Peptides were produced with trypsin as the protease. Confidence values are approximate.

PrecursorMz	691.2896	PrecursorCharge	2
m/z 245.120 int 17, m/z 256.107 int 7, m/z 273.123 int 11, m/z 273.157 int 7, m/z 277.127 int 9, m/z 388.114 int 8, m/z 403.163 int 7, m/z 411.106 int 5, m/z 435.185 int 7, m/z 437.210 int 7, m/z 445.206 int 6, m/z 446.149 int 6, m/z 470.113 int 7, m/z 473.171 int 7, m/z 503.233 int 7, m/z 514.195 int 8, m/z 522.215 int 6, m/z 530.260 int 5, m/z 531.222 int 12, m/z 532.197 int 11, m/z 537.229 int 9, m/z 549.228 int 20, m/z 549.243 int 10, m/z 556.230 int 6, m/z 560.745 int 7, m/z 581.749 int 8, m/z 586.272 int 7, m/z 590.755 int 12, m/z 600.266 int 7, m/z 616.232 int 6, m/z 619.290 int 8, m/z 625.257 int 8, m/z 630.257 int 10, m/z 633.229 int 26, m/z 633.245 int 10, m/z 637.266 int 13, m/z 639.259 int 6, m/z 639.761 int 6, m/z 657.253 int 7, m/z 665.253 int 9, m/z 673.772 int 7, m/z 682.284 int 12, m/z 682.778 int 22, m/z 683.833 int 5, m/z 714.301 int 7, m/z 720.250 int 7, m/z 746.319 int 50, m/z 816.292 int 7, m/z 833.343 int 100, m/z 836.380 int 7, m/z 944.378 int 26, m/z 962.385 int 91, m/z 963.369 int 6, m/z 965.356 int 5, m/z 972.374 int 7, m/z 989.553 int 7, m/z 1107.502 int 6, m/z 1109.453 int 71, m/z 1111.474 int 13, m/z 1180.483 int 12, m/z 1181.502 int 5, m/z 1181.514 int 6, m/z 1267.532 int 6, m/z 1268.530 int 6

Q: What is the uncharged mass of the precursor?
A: The m/z less the proton mass (1.00728), all multiplied by 2, is 1380.565 Da.

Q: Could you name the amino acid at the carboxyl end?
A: K, that is, lysine.

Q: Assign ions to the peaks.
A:
mz,ion
633.229,y4
746.319,y5 +L
833.343,y6 +S
962.385,y7 +E
1109.453,y8 +F
1180.483,y9 +A
590.755,y9++
1267.532,y10 +S
273.123,b3 +NSA
549.228,b5 +FE
944.378,y7-H2O
581.749,y9-H2O++
625.257,y10-H2O++
403.163,b4-NH3
531.222,b5-H2O
532.197,b5-NH3
245.120,a3
682.284,prec-H2O++
682.778,prec-NH3++
435.185,int SAFE
1268.530,y10 isotope

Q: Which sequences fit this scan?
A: NSAFESLY(+79.97)QDK
Match confidence: 99%

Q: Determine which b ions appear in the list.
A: b3 and b5.

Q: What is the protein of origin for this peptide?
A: U5 small nuclear ribonucleoprotein 200 kDa helicase (SNRNP200, O75643), residues 1314 to 1324.

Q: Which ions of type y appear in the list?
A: y4, y5, y6, y7, y8, y9 and y10.